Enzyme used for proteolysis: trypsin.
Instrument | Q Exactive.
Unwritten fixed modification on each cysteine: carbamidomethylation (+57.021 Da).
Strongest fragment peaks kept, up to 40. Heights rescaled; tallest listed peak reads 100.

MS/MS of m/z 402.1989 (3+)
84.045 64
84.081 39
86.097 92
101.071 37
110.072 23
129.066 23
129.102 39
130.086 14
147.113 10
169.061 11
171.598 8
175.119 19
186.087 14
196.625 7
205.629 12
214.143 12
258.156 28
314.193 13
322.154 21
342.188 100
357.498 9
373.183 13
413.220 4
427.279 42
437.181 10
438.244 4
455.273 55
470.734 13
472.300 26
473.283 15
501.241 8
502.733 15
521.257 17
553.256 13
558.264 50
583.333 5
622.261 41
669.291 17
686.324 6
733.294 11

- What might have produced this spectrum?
  #1 RGQIQGQDM[Oxidation]R (prob. 99%)

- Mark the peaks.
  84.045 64 imm(Q-NH3)
84.081 39 ?
86.097 92 imm(L/I)
101.071 37 imm(Q)
110.072 23 ?
129.066 23 ?
129.102 39 ?
130.086 14 ?
147.113 10 ?
169.061 11 ?
171.598 8 b3 2+
175.119 19 y1
186.087 14 ?
196.625 7 ?
205.629 12 ?
214.143 12 ?
258.156 28 y2-CH4SO
314.193 13 a3
322.154 21 y2
342.188 100 b3
357.498 9 ?
373.183 13 y3-CH4SO
413.220 4 ?
427.279 42 a4
437.181 10 y3
438.244 4 b4-NH3
455.273 55 b4
470.734 13 ?
472.300 26 ?
473.283 15 ?
501.241 8 y4-CH4SO
502.733 15 ?
521.257 17 ?
553.256 13 ?
558.264 50 y5-CH4SO
583.333 5 b5
622.261 41 y5
669.291 17 ?
686.324 6 y6-CH4SO
733.294 11 y6-NH3